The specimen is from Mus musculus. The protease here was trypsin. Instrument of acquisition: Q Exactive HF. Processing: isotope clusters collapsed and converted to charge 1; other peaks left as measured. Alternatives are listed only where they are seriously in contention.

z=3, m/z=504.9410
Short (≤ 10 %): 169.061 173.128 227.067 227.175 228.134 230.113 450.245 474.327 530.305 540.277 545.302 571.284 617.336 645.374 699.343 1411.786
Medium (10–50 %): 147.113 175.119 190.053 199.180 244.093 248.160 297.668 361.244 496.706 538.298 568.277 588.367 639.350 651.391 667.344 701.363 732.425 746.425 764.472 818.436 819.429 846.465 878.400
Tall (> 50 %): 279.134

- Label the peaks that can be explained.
  - 147.113: y1+
- 248.160: y2+
- 361.244: y3+
- 474.327: y4+
- 588.367: y5+
- 732.425: y7+
- 846.465: y8+
- 568.277: b4+
- 667.344: b5+
- 639.350: a5+

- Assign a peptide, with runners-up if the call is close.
  FKEYVNGSNLITK
Confidence: confident, 99%

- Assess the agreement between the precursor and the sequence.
  With a calculated m/z of 504.9401, the error comes to +1.8 ppm.

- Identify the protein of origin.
  SLIT-ROBO Rho GTPase-activating protein 3 (Srgap3, Q812A2), residues 443 to 455.

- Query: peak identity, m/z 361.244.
  m/z 361.244 is identified as y3+, representing the last 3 residues (ITK), charge 1+.